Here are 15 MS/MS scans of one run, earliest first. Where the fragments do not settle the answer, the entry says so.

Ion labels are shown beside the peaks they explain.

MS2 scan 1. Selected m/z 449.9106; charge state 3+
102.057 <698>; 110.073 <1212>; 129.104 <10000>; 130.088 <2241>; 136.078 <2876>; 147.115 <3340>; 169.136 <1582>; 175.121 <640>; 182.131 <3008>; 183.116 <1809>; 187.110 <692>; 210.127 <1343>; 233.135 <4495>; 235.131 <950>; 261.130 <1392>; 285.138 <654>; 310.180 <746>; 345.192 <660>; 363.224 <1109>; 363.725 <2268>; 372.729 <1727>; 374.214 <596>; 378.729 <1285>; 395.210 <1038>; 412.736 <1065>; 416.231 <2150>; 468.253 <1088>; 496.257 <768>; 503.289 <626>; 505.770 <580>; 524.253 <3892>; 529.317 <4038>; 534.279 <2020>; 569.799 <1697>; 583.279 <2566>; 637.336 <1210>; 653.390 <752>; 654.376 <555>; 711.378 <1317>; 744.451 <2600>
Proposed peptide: unidentified

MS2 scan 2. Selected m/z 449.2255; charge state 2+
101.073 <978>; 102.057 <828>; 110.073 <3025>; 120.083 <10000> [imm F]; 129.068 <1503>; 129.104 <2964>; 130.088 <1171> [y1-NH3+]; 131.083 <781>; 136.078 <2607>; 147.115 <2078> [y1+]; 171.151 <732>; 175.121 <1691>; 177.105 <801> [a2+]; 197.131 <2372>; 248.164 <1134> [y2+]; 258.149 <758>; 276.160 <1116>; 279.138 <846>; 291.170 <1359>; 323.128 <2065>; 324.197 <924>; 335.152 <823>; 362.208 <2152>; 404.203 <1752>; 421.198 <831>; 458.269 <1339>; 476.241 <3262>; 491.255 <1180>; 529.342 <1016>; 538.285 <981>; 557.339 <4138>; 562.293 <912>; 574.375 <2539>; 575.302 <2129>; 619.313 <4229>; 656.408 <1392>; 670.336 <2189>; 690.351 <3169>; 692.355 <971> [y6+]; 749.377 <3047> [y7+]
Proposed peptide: FGDDTITK selected as M+1
How sure: medium, 65%
Alternatives: n/a

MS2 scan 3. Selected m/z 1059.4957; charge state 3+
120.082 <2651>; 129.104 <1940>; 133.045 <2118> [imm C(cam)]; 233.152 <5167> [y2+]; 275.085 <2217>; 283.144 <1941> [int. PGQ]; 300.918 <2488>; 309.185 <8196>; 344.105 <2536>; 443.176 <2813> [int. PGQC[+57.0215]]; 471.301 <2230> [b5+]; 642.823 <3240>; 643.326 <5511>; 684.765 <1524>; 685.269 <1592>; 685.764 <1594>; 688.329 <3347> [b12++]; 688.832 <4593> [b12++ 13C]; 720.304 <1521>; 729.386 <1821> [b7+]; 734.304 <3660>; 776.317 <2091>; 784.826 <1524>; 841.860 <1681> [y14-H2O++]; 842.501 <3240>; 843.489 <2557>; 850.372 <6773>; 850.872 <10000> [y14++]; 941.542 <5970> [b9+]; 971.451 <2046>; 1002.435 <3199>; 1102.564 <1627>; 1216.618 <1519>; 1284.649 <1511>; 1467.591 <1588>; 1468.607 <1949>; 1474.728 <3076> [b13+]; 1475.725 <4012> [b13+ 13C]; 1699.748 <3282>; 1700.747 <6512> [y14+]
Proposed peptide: KATAVEEIVC[+57.0215]NC[+57.0215]VPGQC[+57.0215]EC[+57.0215]KEHQN[+0.9840]VTI selected as M+2
How sure: low, 40%
Alternatives: KATAVEEIVC[+57.0215]NC[+57.0215]VPGQ[+0.9840]C[+57.0215]EC[+57.0215]KEHQNVTI selected as M+2 - very low, 10%; KATAVEEIVC[+57.0215]NC[+57.0215]VPGQC[+57.0215]EC[+57.0215]KEHQ[+0.9840]NVTI selected as M+2 - very low, 10%

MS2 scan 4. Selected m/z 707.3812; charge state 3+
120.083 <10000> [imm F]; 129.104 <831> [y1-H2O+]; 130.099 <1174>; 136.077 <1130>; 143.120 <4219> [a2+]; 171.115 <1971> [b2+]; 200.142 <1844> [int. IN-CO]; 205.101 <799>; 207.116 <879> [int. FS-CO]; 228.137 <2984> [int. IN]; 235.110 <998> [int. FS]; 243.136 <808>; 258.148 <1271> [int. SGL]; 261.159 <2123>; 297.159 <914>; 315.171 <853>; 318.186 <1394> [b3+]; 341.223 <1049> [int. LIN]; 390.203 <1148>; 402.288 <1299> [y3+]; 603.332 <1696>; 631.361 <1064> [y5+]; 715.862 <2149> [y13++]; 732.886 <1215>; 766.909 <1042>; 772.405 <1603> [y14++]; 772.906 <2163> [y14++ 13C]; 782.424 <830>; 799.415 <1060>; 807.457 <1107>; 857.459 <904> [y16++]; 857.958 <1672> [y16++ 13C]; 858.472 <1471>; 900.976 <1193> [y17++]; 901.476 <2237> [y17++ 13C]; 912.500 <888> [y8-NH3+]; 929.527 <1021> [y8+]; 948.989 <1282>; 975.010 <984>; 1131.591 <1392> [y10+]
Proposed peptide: GLFSGLINNASDANINDVRK selected as M+2
How sure: high, 99%
Alternatives: n/a
PTMs: none
Calculated monoisotopic mass: 2117.0865 Da
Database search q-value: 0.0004
Taxon: Carnobacterium maltaromaticum

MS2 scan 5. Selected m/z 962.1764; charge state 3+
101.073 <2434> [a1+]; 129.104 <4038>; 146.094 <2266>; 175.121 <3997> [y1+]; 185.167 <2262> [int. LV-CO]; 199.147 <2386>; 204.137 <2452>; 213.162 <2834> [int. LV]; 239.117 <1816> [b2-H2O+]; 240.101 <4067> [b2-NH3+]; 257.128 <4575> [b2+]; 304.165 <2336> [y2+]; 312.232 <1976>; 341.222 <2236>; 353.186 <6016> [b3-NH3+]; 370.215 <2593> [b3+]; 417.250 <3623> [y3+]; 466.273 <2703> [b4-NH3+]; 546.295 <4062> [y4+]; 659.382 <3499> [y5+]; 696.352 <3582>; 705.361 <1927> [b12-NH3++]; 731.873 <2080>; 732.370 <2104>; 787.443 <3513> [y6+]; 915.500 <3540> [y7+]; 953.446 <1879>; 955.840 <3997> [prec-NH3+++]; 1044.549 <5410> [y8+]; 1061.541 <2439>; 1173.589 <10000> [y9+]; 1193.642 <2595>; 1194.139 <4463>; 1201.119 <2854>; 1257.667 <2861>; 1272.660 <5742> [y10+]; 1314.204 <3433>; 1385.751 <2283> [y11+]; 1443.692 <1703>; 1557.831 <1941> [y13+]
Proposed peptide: QQLIDDQEQKVTALVEEQQLELER selected as M+2
How sure: low, 55%
Alternatives: QQLIDDQEQ[+0.9840]KVTALVEEQQLELER selected as M+1 - very low, 20%; QQLIDDQ[+0.9840]EQKVTALVEEQQLELER selected as M+1 - very low, 20%
Either deamidation, or the instrument picked a heavier isotope.
Taxon: Carnobacterium maltaromaticum

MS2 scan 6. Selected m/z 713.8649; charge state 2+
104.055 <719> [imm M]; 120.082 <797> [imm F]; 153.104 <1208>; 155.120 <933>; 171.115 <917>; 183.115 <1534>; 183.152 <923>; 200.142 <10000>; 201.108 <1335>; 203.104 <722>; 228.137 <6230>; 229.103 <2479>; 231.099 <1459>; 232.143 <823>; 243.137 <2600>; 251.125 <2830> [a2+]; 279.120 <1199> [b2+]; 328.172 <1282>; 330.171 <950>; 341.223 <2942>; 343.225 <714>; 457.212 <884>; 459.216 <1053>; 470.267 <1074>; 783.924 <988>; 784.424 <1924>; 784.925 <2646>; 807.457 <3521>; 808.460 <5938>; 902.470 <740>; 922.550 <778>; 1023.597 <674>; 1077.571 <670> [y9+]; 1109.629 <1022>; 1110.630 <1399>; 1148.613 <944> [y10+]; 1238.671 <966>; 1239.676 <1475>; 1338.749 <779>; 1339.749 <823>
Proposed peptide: MFATESIWNSIK
How sure: very low, 30%
Alternatives: n/a

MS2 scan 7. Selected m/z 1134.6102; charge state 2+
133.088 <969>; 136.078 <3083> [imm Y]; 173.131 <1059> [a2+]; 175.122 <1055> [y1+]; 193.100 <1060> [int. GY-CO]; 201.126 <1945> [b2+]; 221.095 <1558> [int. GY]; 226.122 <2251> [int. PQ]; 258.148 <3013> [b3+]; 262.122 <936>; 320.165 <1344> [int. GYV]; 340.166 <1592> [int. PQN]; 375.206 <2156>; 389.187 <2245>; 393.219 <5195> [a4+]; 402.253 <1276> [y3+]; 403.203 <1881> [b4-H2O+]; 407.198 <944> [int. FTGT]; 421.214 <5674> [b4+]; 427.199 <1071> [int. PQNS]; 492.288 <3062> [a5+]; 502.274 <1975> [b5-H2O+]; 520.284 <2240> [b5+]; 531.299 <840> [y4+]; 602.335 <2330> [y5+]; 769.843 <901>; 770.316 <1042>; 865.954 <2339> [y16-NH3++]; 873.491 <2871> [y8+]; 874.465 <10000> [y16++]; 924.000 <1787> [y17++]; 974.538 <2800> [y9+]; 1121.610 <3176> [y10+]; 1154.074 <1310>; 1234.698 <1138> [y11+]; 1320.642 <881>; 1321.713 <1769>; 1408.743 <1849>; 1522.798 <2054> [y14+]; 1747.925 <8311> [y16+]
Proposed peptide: SIGYVPQNSSLFTGTIAENLR selected as M+1
How sure: high, 99%
Alternatives: n/a
PTMs: none
Calculated monoisotopic mass: 2266.1594 Da
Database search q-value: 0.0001
Taxon: Carnobacterium maltaromaticum

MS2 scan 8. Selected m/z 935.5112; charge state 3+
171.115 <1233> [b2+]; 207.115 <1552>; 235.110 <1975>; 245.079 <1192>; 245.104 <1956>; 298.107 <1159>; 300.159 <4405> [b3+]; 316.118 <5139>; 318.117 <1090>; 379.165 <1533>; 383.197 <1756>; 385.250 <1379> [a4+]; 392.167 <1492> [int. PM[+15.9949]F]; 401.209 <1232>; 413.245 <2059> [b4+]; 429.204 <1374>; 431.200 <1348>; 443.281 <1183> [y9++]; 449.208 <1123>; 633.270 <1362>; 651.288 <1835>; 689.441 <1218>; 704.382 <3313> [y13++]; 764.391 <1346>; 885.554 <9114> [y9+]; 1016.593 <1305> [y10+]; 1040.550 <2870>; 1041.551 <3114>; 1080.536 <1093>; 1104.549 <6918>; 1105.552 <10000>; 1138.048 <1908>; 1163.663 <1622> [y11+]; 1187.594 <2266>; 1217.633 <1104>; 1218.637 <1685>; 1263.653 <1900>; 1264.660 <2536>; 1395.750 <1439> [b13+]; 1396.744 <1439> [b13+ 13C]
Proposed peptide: LGEIITPHGTFQTPM[+15.9949]FMPVGTLATVK selected as M+2
How sure: fairly high, 90%
Alternatives: n/a
PTMs: oxidation on M15
Calculated monoisotopic mass: 2801.4496 Da
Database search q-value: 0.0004
Taxon: Carnobacterium maltaromaticum

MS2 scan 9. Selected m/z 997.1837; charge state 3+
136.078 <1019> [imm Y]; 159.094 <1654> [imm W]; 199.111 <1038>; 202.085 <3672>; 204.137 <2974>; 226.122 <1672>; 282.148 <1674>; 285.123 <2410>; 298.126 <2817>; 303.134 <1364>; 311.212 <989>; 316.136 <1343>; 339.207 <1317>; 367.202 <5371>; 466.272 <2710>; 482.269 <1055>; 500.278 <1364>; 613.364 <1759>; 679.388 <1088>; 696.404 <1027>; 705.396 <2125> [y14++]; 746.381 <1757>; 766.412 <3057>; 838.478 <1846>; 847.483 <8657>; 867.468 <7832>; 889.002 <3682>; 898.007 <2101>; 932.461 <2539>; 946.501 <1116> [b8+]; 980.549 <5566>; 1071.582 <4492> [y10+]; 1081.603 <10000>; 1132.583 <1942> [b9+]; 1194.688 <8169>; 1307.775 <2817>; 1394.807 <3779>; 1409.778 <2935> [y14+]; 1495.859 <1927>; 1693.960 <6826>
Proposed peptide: SLPKDEYIWPMSMPGALPEEAQISVAK selected as M+2
How sure: low, 60%
Alternatives: n/a

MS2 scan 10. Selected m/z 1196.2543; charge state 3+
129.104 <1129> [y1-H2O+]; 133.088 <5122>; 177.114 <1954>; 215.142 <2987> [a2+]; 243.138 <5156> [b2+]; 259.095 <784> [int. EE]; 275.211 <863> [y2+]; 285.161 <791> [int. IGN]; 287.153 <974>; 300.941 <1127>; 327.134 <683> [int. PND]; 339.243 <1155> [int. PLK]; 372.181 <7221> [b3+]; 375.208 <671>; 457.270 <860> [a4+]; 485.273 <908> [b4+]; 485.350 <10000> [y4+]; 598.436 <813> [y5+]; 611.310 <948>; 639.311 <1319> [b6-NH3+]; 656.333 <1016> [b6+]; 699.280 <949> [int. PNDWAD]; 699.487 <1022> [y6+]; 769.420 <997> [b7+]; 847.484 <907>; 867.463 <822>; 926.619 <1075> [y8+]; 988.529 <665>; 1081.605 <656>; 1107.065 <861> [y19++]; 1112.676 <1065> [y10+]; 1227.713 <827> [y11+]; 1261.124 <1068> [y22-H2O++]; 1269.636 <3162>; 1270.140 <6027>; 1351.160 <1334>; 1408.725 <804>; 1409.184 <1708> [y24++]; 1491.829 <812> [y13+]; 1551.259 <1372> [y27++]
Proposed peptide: IEEIGNLDYPNDWADSN[+0.9840]FTYDADNLTIPLKK selected as M+1
How sure: low, 55%
Alternatives: IEEIGNLDYPN[+0.9840]DWADSNFTYDADNLTIPLKK selected as M+1 - very low, 20%; IEEIGNLDYPNDWADSNFTYDADNLTIPLKK selected as M+2 - very low, 15%
Either deamidation, or the instrument picked a heavier isotope.
Taxon: Carnobacterium maltaromaticum

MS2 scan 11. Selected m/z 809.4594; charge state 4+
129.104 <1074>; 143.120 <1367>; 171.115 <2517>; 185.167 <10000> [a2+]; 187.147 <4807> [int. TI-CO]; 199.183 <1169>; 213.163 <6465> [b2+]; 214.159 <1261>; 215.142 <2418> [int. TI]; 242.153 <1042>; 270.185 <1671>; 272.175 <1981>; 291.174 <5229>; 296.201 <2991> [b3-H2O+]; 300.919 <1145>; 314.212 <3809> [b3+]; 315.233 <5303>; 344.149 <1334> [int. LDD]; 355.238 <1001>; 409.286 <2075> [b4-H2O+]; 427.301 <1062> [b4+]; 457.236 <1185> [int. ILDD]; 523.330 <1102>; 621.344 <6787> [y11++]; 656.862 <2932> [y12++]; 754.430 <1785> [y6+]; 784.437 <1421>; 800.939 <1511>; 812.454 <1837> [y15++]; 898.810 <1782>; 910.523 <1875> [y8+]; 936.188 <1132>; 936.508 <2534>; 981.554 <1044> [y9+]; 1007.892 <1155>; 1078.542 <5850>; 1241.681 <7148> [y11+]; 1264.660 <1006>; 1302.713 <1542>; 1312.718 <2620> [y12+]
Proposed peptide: LVTILDDLIENQKNPTIAPYAGVHEVTLR selected as M+2
How sure: fairly high, 85%
Alternatives: n/a
PTMs: none
Calculated monoisotopic mass: 3231.7503 Da
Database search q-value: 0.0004
Taxon: Carnobacterium maltaromaticum

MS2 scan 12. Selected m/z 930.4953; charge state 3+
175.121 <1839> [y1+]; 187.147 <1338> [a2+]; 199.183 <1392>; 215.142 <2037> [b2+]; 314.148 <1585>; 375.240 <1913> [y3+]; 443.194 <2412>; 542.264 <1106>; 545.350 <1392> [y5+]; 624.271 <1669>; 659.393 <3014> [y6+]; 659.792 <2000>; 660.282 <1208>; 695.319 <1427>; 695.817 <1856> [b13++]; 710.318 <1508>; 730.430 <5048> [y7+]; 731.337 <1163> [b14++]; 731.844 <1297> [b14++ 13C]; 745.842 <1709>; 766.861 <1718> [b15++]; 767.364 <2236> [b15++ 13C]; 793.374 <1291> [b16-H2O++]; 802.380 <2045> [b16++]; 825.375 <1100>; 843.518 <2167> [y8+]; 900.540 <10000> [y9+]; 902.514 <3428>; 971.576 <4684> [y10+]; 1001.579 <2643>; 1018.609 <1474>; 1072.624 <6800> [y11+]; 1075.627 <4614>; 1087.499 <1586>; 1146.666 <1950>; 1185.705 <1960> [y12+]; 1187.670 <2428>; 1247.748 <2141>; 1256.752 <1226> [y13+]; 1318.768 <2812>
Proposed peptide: ITPAYNHGAGC[+57.0215]TFAAAITAGLANGLTVR selected as M+1
How sure: high, 99%
Alternatives: n/a
PTMs: carbamidomethylation on C11
Calculated monoisotopic mass: 2787.4126 Da
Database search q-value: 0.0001
Taxon: Carnobacterium maltaromaticum

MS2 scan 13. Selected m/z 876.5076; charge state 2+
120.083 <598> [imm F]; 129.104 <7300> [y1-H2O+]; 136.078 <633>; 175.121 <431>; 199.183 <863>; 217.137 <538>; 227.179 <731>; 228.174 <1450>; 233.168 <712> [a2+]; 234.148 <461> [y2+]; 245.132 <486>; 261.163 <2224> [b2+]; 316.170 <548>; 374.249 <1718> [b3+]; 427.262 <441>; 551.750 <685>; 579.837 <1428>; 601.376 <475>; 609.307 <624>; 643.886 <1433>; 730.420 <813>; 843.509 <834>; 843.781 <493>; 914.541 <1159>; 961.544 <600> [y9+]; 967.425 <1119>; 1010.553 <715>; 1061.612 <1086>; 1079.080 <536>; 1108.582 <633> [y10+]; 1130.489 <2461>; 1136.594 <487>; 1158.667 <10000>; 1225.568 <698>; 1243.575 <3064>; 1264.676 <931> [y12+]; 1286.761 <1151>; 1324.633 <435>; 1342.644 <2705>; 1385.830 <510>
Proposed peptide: LFLLGVM[+15.9949]ATLNQSLSK selected as M+1
How sure: fairly high, 90%
Alternatives: n/a
PTMs: oxidation on M7
Calculated monoisotopic mass: 1749.9699 Da
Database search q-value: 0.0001
Taxon: Carnobacterium maltaromaticum

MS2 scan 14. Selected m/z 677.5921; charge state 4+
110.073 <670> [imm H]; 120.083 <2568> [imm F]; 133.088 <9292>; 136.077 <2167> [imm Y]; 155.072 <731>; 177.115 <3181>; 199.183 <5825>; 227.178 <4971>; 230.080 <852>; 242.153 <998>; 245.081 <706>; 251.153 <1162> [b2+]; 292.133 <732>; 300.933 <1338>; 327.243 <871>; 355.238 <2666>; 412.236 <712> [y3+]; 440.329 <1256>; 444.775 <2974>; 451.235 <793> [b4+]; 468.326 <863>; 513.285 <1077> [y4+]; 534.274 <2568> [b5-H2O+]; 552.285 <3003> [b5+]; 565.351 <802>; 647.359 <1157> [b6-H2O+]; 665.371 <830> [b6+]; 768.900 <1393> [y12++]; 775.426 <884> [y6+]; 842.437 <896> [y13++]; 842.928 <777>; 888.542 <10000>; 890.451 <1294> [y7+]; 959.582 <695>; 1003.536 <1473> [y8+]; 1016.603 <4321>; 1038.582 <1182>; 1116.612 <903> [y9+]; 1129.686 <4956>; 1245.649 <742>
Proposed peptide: HLEATINDEFYQELLDYVTHQK selected as M+1
How sure: high, 98%
Alternatives: n/a
PTMs: none
Calculated monoisotopic mass: 2705.2973 Da
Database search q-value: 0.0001
Taxon: Carnobacterium maltaromaticum

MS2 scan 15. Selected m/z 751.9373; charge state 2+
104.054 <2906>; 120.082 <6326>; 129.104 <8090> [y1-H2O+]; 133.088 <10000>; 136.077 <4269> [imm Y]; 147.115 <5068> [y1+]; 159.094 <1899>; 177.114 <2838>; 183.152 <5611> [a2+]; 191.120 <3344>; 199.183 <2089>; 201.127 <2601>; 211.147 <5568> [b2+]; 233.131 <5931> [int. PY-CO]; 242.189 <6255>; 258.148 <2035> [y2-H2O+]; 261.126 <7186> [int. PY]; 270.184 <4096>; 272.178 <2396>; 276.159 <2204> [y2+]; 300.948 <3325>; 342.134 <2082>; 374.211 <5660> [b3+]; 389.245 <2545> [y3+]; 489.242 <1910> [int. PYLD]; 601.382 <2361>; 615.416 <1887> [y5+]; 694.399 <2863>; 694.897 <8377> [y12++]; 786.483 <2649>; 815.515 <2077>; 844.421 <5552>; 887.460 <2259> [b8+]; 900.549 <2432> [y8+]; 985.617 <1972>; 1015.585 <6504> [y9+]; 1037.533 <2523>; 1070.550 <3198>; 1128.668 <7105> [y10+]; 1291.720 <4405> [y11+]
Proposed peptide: IPYLDAVDLIIEK selected as M+1
How sure: high, 99%
Alternatives: n/a
PTMs: none
Calculated monoisotopic mass: 1500.8439 Da
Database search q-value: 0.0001
Taxon: Carnobacterium maltaromaticum

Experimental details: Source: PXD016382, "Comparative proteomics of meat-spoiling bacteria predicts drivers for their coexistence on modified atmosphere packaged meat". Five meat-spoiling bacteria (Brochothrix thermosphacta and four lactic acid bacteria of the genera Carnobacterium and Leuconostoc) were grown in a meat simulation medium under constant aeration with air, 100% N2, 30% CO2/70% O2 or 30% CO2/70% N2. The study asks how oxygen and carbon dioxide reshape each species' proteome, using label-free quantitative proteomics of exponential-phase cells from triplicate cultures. Experimental condition: material: bacterial cells; medium: meat simulation medium; time: exponential growth phase. Enzyme used for proteolysis: trypsin. Spectra from Q Exactive HF-X, fragmentation method HCD.